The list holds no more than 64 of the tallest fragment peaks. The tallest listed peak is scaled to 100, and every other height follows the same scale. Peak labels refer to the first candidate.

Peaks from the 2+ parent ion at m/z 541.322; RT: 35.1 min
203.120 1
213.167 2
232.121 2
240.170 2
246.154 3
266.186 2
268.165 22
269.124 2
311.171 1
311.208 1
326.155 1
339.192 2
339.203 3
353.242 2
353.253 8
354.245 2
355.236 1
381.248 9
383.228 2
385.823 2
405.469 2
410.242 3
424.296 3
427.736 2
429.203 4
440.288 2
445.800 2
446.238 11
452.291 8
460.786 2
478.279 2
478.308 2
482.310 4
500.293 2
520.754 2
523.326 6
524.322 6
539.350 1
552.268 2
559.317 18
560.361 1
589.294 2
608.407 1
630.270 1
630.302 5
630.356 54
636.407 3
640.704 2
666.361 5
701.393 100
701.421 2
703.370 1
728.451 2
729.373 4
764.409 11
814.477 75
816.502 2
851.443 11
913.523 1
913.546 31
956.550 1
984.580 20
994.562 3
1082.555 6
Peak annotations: 246.154: y2, 446.238: y4, 559.317: y5, 630.356: y6, 701.393: y7, 814.477: y8, 913.546: y9, 984.580: y10, 268.165: b3, 381.248: b4, 452.291: b5, 523.326: b6, 636.407: b7, 429.203: y4-NH3, 240.170: a3, 353.253: a4, 355.236: int AVIA
Shortlist:
* PAVIAAIAEAR: 0.99
Modifications: none
Share of listed intensity explained: 75%
Bond coverage: 8 of 10
Protein's organism: Caulobacter vibrioides
Order not fixed by the main ion series: A8-E9, A10-R11

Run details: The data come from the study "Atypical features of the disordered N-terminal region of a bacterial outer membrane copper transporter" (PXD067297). Sample: Caulobacter vibrioides NA1000. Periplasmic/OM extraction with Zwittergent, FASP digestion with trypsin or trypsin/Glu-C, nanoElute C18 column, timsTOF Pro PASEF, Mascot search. Sample conditions: strain: NA1000; medium: PYE. Digestion protease: trypsin. Instrument | timsTOF Pro.